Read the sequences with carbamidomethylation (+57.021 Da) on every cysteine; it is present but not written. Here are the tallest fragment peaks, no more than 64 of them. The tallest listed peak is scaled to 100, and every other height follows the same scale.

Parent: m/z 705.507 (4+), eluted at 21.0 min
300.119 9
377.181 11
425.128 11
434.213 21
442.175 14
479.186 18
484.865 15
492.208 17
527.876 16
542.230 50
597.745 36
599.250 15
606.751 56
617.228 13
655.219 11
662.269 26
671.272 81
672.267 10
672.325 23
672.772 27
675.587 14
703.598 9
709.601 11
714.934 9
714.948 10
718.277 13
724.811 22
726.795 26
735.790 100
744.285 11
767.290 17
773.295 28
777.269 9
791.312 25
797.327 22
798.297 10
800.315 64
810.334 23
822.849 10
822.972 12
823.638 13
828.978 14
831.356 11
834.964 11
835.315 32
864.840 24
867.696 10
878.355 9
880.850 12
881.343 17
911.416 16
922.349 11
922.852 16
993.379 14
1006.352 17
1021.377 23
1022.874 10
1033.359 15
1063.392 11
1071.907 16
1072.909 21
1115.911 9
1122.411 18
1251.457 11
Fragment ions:
434.21  y(3)
492.21  b(5)
542.23  y(9)^2+
597.75  y(10)-H2O^2+
606.75  y(10)^2+
662.27  b(7)-H2O
671.27  y(11)^2+
672.33  y(5)
726.80  y(12)-H2O^2+
735.79  y(12)^2+
791.31  b(8)-H2O
800.32  y(13)^2+
864.84  y(14)^2+
878.36  b(9)-H3PO4
922.35  y(15)^2+
922.85  y(15)^2+ isotope
993.38  b(10)-H3PO4
1021.38  y(17)-H3PO4^2+
1071.91  y(18)-H3PO4^2+
1122.41  b(11)-H3PO4
1251.46  b(12)-H3PO4
Plausible peptides:
1. AFGESSTES[+79.9663]DEEEEEGCGHTHCVR - moderate, 75%
2. AFGESST[+79.9663]ESDEEEEEGCGHTHCVR - very low, 15%
3. AFGESS[+79.9663]TESDEEEEEGCGHTHCVR - very low, 10%
Localization is not certain.
Protein: E3 ubiquitin-protein ligase PPP1R11 (PPP1R11, O60927); Location: 69-92; Species: Homo sapiens; Observed mass: 2817.999 Da

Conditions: Derived from Homo sapiens. Tissue ground in liquid nitrogen, Triton X-100 lysis, TCA precipitation, trypsin digestion; IMAC phosphopeptide enrichment for phosphoproteome; nanoElute nanoLC on 25 cm C18 column, timsTOF Pro in PASEF mode. The peptides come from proteins digested with trypsin.